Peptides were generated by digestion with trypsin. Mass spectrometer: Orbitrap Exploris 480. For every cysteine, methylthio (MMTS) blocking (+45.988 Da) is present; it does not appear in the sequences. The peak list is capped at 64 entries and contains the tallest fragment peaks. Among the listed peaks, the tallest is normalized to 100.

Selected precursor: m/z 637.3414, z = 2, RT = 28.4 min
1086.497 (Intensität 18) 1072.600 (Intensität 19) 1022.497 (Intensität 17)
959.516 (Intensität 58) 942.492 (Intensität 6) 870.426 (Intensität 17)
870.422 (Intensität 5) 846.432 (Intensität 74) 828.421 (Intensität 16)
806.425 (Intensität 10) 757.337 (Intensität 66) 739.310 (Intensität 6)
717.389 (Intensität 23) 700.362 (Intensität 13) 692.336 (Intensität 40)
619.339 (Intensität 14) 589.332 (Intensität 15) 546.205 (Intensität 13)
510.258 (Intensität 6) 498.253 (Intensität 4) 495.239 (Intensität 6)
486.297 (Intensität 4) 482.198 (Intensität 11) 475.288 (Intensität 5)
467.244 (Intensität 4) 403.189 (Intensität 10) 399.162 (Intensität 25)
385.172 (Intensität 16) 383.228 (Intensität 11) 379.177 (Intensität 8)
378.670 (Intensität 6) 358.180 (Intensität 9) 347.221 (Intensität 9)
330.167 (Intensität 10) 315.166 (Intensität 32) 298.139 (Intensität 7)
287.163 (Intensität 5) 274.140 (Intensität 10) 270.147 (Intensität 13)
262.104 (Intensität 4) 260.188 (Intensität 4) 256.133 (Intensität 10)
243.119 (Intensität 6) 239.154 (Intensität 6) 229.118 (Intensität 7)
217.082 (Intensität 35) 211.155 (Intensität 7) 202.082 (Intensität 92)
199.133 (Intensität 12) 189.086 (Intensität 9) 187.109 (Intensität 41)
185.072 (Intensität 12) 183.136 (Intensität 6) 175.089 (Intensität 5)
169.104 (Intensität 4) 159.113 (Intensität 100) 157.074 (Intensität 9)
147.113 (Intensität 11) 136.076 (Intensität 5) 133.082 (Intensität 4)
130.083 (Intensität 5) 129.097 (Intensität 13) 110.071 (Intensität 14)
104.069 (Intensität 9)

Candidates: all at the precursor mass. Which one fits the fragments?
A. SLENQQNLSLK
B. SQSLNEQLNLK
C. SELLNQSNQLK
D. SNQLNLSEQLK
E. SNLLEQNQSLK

(E)

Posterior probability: 99%
Ion assignments:
147.113 y(1)
202.082 b(2)
298.139 b(3)-NH3
315.166 b(3)
475.288 y(4)
589.332 y(5)
700.362 y(6)-NH3
717.389 y(6)
828.421 y(7)-H2O
846.432 y(7)
942.492 y(8)-NH3
959.516 y(8)
1072.600 y(9)